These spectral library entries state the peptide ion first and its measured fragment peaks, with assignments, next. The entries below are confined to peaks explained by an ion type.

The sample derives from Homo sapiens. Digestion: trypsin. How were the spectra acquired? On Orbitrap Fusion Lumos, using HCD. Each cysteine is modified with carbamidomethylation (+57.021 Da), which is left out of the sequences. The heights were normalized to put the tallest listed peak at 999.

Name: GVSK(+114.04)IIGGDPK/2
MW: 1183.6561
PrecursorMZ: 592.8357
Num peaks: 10
129.101 316 a2
147.113 98 y1
244.165 999 y2
469.315 121 K(+114.04)II internal
473.235 228 y5
514.791 275 y9²⁺
586.322 223 y6
699.404 340 y7
941.502 160 b9
1028.580 189 y9
ID confidence: firm, 99%

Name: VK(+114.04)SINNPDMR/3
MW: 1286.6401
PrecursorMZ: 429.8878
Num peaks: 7
175.118 223 y1
259.623 242 y4²⁺
306.159 999 y2
342.214 114 b2
421.185 199 y3
518.241 432 y4
542.327 116 b4
ID confidence: firm, 99%

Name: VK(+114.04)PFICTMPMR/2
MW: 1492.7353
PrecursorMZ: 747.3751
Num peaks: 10
233.166 29 FI-CO internal
261.156 136 FI internal
325.185 28 b2-NH3
342.212 50 b2
534.247 30 y4
576.769 45 y9²⁺
795.324 90 y6
908.404 65 y7
1055.483 57 y8
1152.533 999 y9
ID confidence: firm, 99%